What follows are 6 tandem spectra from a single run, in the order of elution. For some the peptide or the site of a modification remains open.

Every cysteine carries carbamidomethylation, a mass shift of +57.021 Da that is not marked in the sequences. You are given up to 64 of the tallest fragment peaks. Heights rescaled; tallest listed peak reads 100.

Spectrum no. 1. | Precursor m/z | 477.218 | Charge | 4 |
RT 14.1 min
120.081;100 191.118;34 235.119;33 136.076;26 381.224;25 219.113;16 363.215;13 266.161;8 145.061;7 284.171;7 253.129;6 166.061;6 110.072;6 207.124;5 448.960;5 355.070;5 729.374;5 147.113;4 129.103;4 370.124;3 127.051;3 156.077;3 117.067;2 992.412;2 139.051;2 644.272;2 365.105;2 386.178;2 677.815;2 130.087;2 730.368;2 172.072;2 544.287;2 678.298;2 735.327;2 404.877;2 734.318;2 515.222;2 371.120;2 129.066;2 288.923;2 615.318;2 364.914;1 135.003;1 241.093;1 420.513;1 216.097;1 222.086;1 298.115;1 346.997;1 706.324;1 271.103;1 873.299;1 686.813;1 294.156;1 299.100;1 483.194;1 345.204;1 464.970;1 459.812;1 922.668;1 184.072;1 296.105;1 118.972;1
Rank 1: FAGSGNEENRN[Deamidated]NAYPHK, possible; FAGSGNEEN[Deamidated]RNNAYPHK, unlikely; FAGSGNEENRNN[Deamidated]AYPHK, unlikely
Positional isomers that this scan does not fully resolve.
From protein: NHL repeat-containing protein 2 (NHLRC2, Q8NBF2)
Position in protein: 390-406
Precursor neutral mass: 1904.843 Da
Ions assigned, taking the likeliest candidate: imm(H) at 110.072; internal GS-CO at 117.067; imm(F) at 120.081; internal GS-H2O at 127.051; internal AG at 129.066; y1-H2O at 129.103; y1-NH3 at 130.087; imm(Y) at 136.076; internal GS at 145.061; y1 at 147.113; internal GN at 172.072; y3 2+ at 191.118; internal PH-CO at 207.124; internal AGS at 216.097; b2 at 219.113; internal PH at 235.119; y2-H2O at 266.161; y2 at 284.171; y3-H2O at 363.215; y3 at 381.224; internal NRN[Deamidated] at 386.178; internal ENRN[Deamidated] at 515.222; y4 at 544.287; y5 at 615.318; y11-H2O 2+ at 677.815; y11-NH3 2+ at 678.298; y11 2+ at 686.813; y6 at 729.374; y12-NH3 2+ at 735.327

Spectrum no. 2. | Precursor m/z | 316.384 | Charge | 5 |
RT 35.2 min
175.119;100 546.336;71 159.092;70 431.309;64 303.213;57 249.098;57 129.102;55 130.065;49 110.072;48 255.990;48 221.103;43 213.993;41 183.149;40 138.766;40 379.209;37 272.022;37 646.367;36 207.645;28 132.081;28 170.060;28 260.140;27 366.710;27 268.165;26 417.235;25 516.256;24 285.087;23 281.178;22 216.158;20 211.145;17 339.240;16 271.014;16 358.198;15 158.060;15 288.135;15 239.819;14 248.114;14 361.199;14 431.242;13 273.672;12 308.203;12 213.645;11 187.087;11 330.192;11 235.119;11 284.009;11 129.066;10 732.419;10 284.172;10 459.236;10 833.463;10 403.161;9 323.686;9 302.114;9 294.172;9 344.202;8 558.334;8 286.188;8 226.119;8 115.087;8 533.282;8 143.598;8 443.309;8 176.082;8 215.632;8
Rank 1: LQHPLGVTWDKKR, confident
Calculated monoisotopic mass: 1576.8838 Da
From protein: NHL repeat-containing protein 2 (NHLRC2, Q8NBF2)
Position in protein: 474-486
Precursor neutral mass: 1576.884 Da
Ions assigned: imm(H) at 110.072; y2-NH3 2+ at 143.598; imm(W) at 159.092; y1 at 175.119; internal PL-CO at 183.149; y3-NH3 2+ at 207.645; internal PL at 211.145; y3 2+ at 216.158; internal HP at 235.119; internal TW-CO at 260.140; internal PLG at 268.165; y4 2+ at 273.672; y2-NH3 at 286.188; internal TW at 288.135; internal WD at 302.114; y2 at 303.213; b6 2+ at 323.686; y5-NH3 2+ at 358.198; b3-H2O at 361.199; y5 2+ at 366.710; b3 at 379.209; internal TWD at 403.161; y6 2+ at 417.235; y3 at 431.309; b4-NH3 at 459.236; y4 at 546.336; b6 at 646.367; y5 at 732.419; y6 at 833.463

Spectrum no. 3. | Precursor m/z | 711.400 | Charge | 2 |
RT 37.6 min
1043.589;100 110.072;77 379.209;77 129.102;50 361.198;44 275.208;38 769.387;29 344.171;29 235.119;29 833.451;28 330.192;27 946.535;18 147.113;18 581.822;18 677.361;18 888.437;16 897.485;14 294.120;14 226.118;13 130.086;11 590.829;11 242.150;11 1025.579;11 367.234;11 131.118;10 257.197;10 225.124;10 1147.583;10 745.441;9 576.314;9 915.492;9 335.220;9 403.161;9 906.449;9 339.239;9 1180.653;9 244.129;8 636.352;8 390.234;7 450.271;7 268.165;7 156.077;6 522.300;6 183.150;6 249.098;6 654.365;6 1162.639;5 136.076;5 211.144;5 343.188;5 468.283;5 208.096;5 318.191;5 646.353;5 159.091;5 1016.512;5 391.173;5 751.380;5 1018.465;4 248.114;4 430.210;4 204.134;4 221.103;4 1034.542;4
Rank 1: LQHPLGVTWDKK, confident
Calculated monoisotopic mass: 1420.7827 Da
From protein: NHL repeat-containing protein 2 (NHLRC2, Q8NBF2)
Position in protein: 474-485
Precursor neutral mass: 1420.785 Da
Ions assigned: imm(H) at 110.072; y1-H2O at 129.102; y1-NH3 at 130.086; y1 at 147.113; imm(W) at 159.091; internal PL-CO at 183.150; internal PL at 211.144; b2-NH3 at 225.124; internal HP at 235.119; b2 at 242.150; internal DK at 244.129; y2-H2O at 257.197; internal PLG at 268.165; y2 at 275.208; b3-H2O at 361.198; internal PLGV at 367.234; b3 at 379.209; y3 at 390.234; internal TWD at 403.161; internal WDK at 430.210; internal PLGVT at 468.283; y9 2+ at 522.300; y4 at 576.314; y10-H2O 2+ at 581.822; y10 2+ at 590.829; internal PLGVTW at 654.365; y5 at 677.361; b7 at 745.441; y7 at 833.451; y8 at 946.535; y9-H2O at 1025.579; y9 at 1043.589; b10 at 1147.583; y10-H2O at 1162.639; y10 at 1180.653

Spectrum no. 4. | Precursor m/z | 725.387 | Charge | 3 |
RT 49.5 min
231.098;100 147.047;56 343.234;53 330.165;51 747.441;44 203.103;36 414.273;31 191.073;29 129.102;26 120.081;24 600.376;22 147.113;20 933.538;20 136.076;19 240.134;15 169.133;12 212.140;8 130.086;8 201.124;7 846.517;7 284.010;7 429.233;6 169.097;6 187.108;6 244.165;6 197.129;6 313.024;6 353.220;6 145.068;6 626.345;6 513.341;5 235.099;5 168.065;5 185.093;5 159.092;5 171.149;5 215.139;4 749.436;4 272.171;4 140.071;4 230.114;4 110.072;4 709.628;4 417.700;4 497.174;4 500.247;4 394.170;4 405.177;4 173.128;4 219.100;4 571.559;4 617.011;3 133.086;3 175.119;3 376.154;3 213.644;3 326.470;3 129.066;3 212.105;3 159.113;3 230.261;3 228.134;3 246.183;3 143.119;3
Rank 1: TEVVGTQNLNGQSVFSVAPVK, confident
Calculated monoisotopic mass: 2173.1379 Da
From protein: Cilia- and flagella-associated protein 74 (CFAP74, Q9C0B2)
Position in protein: 1408-1428
Precursor neutral mass: 2173.139 Da
Ions assigned: imm(F) at 120.081; y1-H2O at 129.102; y1-NH3 at 130.086; y1 at 147.113; internal SV-CO at 159.113; internal AP at 169.097; internal PV-CO at 169.133; internal SV at 187.108; internal PV at 197.129; a2 at 203.103; internal TQ-H2O at 212.105; internal NL at 228.134; internal TQ at 230.114; b2 at 231.098; y2 at 246.183; b3 at 330.165; y3 at 343.234; y4 at 414.273; b4 at 429.233; y5 at 513.341; y6 at 600.376; y7 at 747.441; y8 at 846.517; y9 at 933.538

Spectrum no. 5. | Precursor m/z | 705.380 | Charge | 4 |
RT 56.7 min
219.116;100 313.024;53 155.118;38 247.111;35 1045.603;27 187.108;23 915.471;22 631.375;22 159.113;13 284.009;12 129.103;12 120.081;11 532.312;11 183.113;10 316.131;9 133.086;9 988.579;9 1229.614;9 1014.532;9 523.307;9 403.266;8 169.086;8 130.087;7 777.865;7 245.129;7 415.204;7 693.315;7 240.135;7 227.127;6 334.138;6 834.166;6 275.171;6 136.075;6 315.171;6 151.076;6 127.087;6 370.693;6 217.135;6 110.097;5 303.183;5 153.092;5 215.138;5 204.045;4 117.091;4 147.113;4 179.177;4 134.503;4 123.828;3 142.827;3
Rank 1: M[Oxidation]VSVLPIFRSENAVVDGPFLVEKQK, probable
Calculated monoisotopic mass: 2817.5099 Da
From protein: NHL repeat-containing protein 2 (NHLRC2, Q8NBF2)
Position in protein: 565-589
Precursor neutral mass: 2817.491 Da
Ions assigned: imm(F) at 120.081; y1-H2O at 129.103; y1-NH3 at 130.087; y1 at 147.113; internal VS-CO at 159.113; b2-CH4SO at 183.113; internal VS at 187.108; internal PF-CO at 217.135; a2 at 219.116; internal PF at 245.129; b2 at 247.111; y2 at 275.171; b3-H2O at 316.131; b3 at 334.138; y3 at 403.266; b4-H2O at 415.204; y9 2+ at 523.307; y4 at 532.312; y5 at 631.375; y8 at 988.579; y9 at 1045.603

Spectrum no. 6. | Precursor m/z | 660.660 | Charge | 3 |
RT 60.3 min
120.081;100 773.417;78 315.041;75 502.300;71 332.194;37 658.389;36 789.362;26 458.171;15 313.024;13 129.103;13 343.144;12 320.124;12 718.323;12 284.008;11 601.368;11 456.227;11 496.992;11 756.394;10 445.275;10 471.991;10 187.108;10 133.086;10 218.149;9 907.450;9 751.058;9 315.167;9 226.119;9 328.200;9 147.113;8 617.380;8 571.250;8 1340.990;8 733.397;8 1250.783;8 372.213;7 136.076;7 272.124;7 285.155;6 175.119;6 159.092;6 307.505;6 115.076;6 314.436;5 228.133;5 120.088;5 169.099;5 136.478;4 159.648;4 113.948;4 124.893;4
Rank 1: DPMNLFAFGDVDGVGINAK, probable
Calculated monoisotopic mass: 1978.9459 Da
From protein: NHL repeat-containing protein 2 (NHLRC2, Q8NBF2)
Position in protein: 455-473
Precursor neutral mass: 1978.958 Da
Ions assigned: imm(F) at 120.081; y1-H2O at 129.103; y1 at 147.113; y2 at 218.149; internal NL at 228.133; internal GDV at 272.124; internal GIN at 285.155; y3-NH3 at 315.167; internal FGD at 320.124; y3 at 332.194; internal PMN at 343.144; y4 at 445.275; internal PMNL at 456.227; b4 at 458.171; y5 at 502.300; b5 at 571.250; y6 at 601.368; y7 at 658.389; b6 at 718.323; y8-NH3 at 756.394; y8 at 773.417; b7 at 789.362

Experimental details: The sample was sourced from Homo sapiens. Protein cleavage by trypsin. Fragmentation technique: HCD.